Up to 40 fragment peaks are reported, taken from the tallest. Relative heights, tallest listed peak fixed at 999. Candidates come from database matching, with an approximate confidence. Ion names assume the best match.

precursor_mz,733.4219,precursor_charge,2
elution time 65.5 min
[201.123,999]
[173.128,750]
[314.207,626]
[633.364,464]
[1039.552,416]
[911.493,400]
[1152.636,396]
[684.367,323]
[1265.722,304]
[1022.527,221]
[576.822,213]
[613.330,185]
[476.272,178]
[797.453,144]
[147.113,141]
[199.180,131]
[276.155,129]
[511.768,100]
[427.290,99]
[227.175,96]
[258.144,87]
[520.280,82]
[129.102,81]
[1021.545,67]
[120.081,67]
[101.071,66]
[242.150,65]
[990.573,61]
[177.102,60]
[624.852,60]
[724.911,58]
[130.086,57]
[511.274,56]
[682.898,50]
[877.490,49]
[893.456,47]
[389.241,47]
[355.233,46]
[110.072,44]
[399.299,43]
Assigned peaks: 147.113 [y1 +K], 276.155 [y2 +E], 389.241 [y3 +I], 476.272 [y4 +S], 613.330 [y5 +H], 684.367 [y6 +A], 797.453 [y7 +I], 911.493 [y8 +N], 1039.552 [y9 +Q], 520.280 [y9^2+], 1152.636 [y10 +L], 576.822 [y10^2+], 1265.722 [y11 +L], 633.364 [y11^2+], 682.898 [y12^2+ +V], 201.123 [b2 +TV], 314.207 [b3 +L], 427.290 [b4 +L], 990.573 [b9], 129.102 [y1-H2O], 130.086 [y1-NH3], 258.144 [y2-H2O], 1021.545 [y9-H2O], 1022.527 [y9-NH3], 511.274 [y9-H2O^2+], 511.768 [y9-NH3^2+], 624.852 [y11-NH3^2+], 173.128 [a2], 399.299 [a4], 724.911 [prec-NH3^2+], 199.180 [int LL-CO], 227.175 [int LL], 242.150 [int LQ], 355.233 [int LLQ], 101.071 [immonium Q], 110.072 [immonium H]
Interpretation: TVLLQNIAHSIEK
Probability correct: 99%
Calculated monoisotopic mass: 1464.8300 Da
Precursor error: -0.5 ppm
Share of listed intensity explained: 97%
Bonds covered: 12 of 12
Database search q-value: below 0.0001
Protein: Transcription termination factor Rho (rho, A1AXX5)
Protein positions: 201-213
Residues whose order the peaks leave open: none

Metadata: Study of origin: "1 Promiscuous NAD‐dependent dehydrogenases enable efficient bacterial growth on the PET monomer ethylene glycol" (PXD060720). Taxon: Paracoccus denitrificans SD1. The protease used was trypsin. MS2 spectra: HCD, acquired on Orbitrap Exploris 480.